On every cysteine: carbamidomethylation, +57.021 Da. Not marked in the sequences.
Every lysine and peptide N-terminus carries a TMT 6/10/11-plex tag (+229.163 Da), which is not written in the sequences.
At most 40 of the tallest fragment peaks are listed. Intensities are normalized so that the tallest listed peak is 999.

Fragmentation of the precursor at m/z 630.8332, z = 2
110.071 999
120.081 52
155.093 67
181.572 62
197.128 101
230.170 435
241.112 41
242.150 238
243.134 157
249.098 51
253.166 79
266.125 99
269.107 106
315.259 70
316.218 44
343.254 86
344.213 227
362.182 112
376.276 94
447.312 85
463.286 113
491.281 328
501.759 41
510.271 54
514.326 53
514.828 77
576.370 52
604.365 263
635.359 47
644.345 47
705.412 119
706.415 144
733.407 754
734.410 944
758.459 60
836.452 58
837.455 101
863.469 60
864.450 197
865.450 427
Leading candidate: NFLEMHQL
Certainty: high
Modified residues: only the fixed ones
Formula: C54[13C]4H90N13[15N]O15S
Calculated mass: 1259.6535 Da
Bonds covered: 5 of 7
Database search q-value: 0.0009
Peak assignments:
ion	m/z
imm. H	110.071
imm. F	120.081
tag ion	230.170
internal MH-CO	241.112
y2-H2O	242.150
y2-NH3	243.134
internal HQ	266.125
internal MH	269.107
a1	316.218
b1	344.213
a2	463.286
b2	491.281
a3	576.370
b3	604.365
a4	705.412
b4	733.407
a5	836.452
b5	864.450

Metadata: Sample species: Mus musculus. Digestion enzyme: trypsin. Instrument: Orbitrap Eclipse, HCD.